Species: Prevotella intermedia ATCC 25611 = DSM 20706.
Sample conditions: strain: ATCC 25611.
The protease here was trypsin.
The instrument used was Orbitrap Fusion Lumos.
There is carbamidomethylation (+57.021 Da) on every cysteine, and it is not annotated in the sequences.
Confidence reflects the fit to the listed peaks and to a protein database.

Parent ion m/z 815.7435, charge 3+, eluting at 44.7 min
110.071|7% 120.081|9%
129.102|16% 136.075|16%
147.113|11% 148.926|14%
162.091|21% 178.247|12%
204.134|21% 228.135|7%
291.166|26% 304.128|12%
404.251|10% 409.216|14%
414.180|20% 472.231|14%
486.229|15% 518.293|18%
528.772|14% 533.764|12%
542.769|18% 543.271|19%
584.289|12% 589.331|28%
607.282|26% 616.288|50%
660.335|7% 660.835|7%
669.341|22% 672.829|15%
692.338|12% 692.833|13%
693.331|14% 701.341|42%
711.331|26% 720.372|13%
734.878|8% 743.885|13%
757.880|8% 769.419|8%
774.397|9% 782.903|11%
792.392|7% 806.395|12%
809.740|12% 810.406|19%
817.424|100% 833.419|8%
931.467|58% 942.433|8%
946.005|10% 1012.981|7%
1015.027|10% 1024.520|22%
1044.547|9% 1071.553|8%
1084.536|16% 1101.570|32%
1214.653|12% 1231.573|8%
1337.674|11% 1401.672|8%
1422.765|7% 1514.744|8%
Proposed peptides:
#1 (ac)-FNNHRPYLM(ox)LGINPMANLSGK	0.85
Matched intensity: 78%; Cleavages seen: 17 of 20; Observed mass: 2444.209 Da; Order taken from the database: F1-N2, N3-H4, P6-Y7
Marked peaks: {"y(8)": 817.424, "y(9)": 931.467, "b(9)^2": 616.288, "b(11)^2": 701.341, "y(11)": 1101.570, "y(6)": 589.331, "b(9)-H2O^2": 607.282, "y(3)": 291.166, "b(5)": 711.331, "y(2)": 204.134, "a(1)": 162.091, "int(NPMA)": 414.180, "b(8)^2 M+1": 543.271, "y(5)": 518.293, "b(8)^2": 542.769, "y(1)-H2O": 129.102, "immonium Y": 136.075, "b(8)": 1084.536, "b(10)^2": 672.829, "b(7)^2": 486.229, "y(8)^2": 409.216, "b(11)-NH3^2 M+1": 693.331, "b(11)-NH3^2": 692.833, "y(7)": 720.372, "b(11)-H2O^2": 692.338, "b(13)-NH3^2": 806.395, "y(12)": 1214.653, "b(2)": 304.128, "b(8)-H2O^2": 533.764, "precursor-H2O^3": 809.740, "b(11)-CH4SO": 1337.674, "y(1)": 147.113, "y(4)": 404.251, "y(17)^2": 946.005, "immonium F": 120.081, "y(10)": 1044.547, "b(12)": 1514.744, "y(19)^2": 1071.553, "b(11)": 1401.672, "b(12)^2": 757.880, "b(9)": 1231.573, "b(17)-NH3^2": 1012.981, "int(IN)": 228.135, "immonium H": 110.071}